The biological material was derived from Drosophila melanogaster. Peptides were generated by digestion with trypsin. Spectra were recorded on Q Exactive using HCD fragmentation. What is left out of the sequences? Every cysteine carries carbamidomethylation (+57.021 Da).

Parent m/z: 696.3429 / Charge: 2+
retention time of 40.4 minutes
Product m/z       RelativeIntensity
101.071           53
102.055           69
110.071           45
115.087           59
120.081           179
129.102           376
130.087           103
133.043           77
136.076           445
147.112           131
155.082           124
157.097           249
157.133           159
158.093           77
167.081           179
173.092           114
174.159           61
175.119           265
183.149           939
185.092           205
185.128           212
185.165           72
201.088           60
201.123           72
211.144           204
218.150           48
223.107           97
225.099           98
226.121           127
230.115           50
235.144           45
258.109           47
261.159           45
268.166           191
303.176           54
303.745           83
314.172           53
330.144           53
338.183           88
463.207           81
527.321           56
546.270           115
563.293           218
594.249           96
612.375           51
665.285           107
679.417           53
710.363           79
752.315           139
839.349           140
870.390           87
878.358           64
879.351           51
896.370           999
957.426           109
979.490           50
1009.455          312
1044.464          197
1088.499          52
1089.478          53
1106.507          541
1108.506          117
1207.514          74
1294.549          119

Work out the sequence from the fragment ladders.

The precursor m/z of 696.3429 at charge 2+ translates to a neutral mass of 1390.671 Da.

y series, C-terminal residue first, counted from water plus a proton (19.018):
y1 175.119: +156.101 = R
y(n) 303.176: +128.057 = a gap (could be Q, or A + G, in either order)
y(n) 463.207: +160.031 = C(+57.02)
y(n) 594.249: +131.042 = M
y(n) 665.285: +71.036 = A
y(n) 752.315: +87.030 = S
y(n) 839.349: +87.034 = S
y(n) 896.370: +57.021 = G
y(n) 1009.455: +113.085 = L/I
y(n) 1106.507: +97.052 = P
From the final y ion to the full peptide (MH+): 285.17 = residues not identified by this step

Reading, N- to C-terminus: [gap 285.17]PLGSSAMC[gap 128.057]R (unresolved stretches are given as masses). Read L as L or I.

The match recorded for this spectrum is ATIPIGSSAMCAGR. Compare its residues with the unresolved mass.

- ATI: calculated 285.169, observed 285.17
- AG: calculated 128.059, observed 128.057
The peptide's calculated mass is 1390.670 Da.

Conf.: near certain
Fragment annotation: 133.04 Imm-C(cam), 155.08 b2-H2O, 158.09 y1-NH3, 173.09 b2, 175.12 y1, 268.17 b3-H2O, 303.18 y3, 463.21 y4, 594.25 y5, 665.29 y6, 752.32 y7, 839.35 y8, 878.36 y9-H2O, 879.35 y9-NH3, 896.37 y9, 1009.46 y10, 1088.50 y11-H2O, 1089.48 y11-NH3, 1106.51 y11